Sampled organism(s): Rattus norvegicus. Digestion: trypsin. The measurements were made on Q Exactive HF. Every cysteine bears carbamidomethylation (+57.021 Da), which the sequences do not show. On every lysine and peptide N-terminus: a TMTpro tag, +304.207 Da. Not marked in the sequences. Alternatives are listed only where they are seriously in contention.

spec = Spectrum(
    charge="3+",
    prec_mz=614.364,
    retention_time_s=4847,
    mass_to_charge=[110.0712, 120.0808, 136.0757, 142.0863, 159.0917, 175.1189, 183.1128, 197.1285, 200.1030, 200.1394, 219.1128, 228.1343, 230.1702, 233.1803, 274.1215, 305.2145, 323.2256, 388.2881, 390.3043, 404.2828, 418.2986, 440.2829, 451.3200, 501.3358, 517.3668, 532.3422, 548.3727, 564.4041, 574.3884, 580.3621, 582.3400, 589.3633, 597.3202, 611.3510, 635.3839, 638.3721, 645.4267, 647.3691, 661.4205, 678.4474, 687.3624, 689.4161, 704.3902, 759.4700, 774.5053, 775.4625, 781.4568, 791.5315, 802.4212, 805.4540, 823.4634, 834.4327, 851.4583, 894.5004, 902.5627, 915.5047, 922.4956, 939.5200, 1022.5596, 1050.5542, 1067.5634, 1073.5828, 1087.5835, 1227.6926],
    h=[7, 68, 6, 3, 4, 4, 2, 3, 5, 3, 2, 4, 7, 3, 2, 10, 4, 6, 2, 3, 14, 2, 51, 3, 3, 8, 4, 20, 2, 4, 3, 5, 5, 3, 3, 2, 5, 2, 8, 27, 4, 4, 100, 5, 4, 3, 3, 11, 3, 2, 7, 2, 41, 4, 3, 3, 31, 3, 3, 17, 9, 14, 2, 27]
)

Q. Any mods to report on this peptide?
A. No, none to report.

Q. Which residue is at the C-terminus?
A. The residue is lysine (K).

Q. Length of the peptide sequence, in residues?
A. Its length is 11 residues.

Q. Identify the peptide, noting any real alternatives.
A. LNGDFAQLNLK
Est. probability: 99%

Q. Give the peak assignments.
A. 704.3902 b4; 120.0808 imm F; 451.3200 y1; 851.4583 b5; 922.4956 b6; 678.4474 y3; 564.4041 y2; 1050.5542 b7; 418.2986 b1; 791.5315 y4; 305.2145 whole tag; 661.4205 y3-17; 532.3422 b2; 823.4634 a5; 589.3633 b3; 200.1030 internal-AQ; 687.3624 b4-17; 774.5053 y4-17; 894.5004 a6; 228.1343 internal-LN; 200.1394 internal-LN-28; 902.5627 y5-17; 1022.5596 a7; 390.3043 a1; 219.1128 internal-FA; 834.4327 b5-17

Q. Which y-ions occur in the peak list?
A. y1, y2, y3 and y4.

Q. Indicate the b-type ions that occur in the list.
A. b1, b2, b3, b4, b5, b6 and b7.

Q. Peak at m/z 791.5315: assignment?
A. The ion y4 accounts for m/z 791.5315: the last 4 residues (LNLK), charge 1+.

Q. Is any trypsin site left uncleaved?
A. There are none.